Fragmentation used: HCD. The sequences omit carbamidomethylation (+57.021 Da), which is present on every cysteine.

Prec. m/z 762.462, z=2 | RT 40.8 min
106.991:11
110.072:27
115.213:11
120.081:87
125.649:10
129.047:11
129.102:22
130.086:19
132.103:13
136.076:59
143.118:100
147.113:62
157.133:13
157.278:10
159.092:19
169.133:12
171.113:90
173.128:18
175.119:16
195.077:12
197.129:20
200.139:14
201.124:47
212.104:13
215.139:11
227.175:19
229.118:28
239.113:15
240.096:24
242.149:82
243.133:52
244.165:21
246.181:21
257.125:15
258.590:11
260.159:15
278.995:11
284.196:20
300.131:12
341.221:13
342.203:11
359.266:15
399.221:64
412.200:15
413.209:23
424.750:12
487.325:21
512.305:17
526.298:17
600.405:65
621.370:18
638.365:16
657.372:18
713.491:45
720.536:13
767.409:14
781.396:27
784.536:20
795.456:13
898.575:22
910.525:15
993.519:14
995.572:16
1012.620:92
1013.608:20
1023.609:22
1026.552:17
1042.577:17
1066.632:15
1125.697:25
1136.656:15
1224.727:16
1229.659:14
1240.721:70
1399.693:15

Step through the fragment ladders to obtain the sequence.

The precursor sits at m/z 762.462 with charge 2+, so the neutral mass is 1522.909 Da.

Start at 19.018 (water plus a proton) and follow the y series from the C-terminus:
y1 147.113: +128.095 = K
y2 246.181: +99.068 = V
y3 359.266: +113.085 = L/I
y4 487.325: +128.059 = Q
y5 600.405: +113.080 = L/I
y6 713.491: +113.086 = L/I
y7 784.536: +71.045 = A
y8 898.575: +114.039 = N
y9 1012.620: +114.045 = N
y10 1125.697: +113.077 = L/I
y11 1240.721: +115.024 = D
MH+ - last y ion: 283.20 = a stretch that the mass alone does not identify

b ladder as read from the N-terminus, with a proton (1.007) as the base:
b2 171.113: +170.106 = a gap that could be A + V, or G + L/I
b3 284.196: +113.083 = L/I
b4 399.221: +115.025 = D
b5 512.305: +113.084 = L/I

What the steps support is [170.106 Da]LDLNNALLQLVK; they leave the rest open. Mass does not tell L from I, so L stands for either.

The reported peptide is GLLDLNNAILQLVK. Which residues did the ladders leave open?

Gap 170.106 -> GL (170.106)
Its calculated mass is 1522.908 Da, and the precursor gives 1522.909.

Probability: 99%
Ions assigned:
m/z 129.102: y1-H2O+
m/z 130.086: y1-NH3+
m/z 143.118: a2+
m/z 147.113: y1+
m/z 171.113: b2+
m/z 201.124: LD-CO internal
m/z 227.175: LL internal
m/z 229.118: LD internal
m/z 242.149: LQ internal
m/z 246.181: y2+
m/z 284.196: b3+
m/z 300.131: NNA internal
m/z 342.203: LLD internal
m/z 359.266: y3+
m/z 399.221: b4+
m/z 487.325: y4+
m/z 512.305: b5+
m/z 600.405: y5+
m/z 713.491: y6+
m/z 784.536: y7+
m/z 898.575: y8+
m/z 995.572: y9-NH3+
m/z 1012.620: y9+
m/z 1125.697: y10+
m/z 1240.721: y11+